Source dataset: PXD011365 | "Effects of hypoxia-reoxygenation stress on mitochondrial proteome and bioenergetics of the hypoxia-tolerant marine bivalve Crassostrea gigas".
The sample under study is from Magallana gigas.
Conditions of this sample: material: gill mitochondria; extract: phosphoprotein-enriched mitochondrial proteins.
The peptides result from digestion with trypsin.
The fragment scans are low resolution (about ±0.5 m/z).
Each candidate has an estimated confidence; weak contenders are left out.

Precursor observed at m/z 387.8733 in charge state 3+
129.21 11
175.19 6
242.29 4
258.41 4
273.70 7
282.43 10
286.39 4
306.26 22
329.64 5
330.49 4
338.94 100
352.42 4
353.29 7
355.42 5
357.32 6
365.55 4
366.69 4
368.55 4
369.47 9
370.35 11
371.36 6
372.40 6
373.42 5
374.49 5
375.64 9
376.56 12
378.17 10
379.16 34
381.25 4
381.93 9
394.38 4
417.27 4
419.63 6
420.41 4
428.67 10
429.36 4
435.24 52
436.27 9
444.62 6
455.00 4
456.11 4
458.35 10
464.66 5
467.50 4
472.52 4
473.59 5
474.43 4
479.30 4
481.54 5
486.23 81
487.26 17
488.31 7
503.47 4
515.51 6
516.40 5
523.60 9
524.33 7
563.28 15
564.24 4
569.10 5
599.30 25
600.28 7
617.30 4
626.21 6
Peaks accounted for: 175.19 [y1] | 435.24 [y3] | 563.28 [y4] | 282.43 [y4^2+] | 338.94 [y5^2+] | 486.23 [b4] | 599.30 [b5] | 428.67 [b7^2+] | 381.93 [precursor-18^3+] | 436.27 [y3 M+1] | 487.26 [b4 M+1] | 564.24 [y4 M+1] | 600.28 [b5 M+1]
Top candidate: AREEIKEMR (prob. 99%)
Molecular formula: C47H84N16O16S
Intensity explained: 50%
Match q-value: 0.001
Order taken from the database: A1-E4